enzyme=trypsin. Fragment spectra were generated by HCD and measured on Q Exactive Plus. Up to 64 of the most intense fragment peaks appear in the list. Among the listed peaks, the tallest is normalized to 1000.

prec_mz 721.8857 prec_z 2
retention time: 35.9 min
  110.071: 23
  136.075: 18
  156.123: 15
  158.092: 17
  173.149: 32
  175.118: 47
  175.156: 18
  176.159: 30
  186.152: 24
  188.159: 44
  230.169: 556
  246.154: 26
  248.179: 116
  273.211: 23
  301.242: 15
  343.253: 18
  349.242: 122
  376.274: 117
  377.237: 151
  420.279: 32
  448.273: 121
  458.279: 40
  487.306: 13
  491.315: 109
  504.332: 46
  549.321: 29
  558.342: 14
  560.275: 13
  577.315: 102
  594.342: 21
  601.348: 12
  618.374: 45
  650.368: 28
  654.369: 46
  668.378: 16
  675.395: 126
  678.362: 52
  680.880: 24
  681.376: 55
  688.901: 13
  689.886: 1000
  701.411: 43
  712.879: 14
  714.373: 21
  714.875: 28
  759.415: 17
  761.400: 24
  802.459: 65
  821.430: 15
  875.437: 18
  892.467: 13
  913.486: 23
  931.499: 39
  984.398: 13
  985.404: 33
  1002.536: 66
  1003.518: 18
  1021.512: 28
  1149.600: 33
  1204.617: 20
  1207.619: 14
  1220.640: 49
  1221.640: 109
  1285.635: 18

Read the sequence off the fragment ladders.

Precursor record: m/z 721.8857 | charge 2+ | neutral mass 1441.757 Da.

y-ion ladder, read starting at the C-terminus, from H2O plus a proton (19.018):
y1 376.274: +357.256 = K(+229.16)
y2 504.332: +128.058 = Q
y3 618.374: +114.042 = N
Last y ion to whole peptide (MH+): 824.39 = an unresolved gap

Take a proton (1.007) as the start and read the b series from the N-terminus:
b1 377.237: +376.230 = F with the terminal +229.16
b2 448.273: +71.036 = A
b3 577.315: +129.042 = E
b4 678.362: +101.047 = T

The complement of y 618.374 lies 147.04 from b 678.362: M(+15.99)

The peptide that matches is [+229.1629]-FAETM[+15.9949]NQK[+229.1629], with a calculated mass of 1441.764 Da.

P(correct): 99%
Peak assignments: {"230.169": "cleaved tag", "349.242": "a1", "376.274": "y1", "377.237": "b1", "420.279": "a2", "448.273": "b2", "487.306": "y2-17", "504.332": "y2", "549.321": "a3", "577.315": "b3", "601.348": "y3-17", "618.374": "y3", "650.368": "a4", "678.362": "b4", "689.886": "parent-64^2", "701.411": "y4-64", "712.879": "parent-18^2", "761.400": "b5-64", "802.459": "y5-64", "875.437": "b6-64", "931.499": "y6-64", "1002.536": "y7-64"}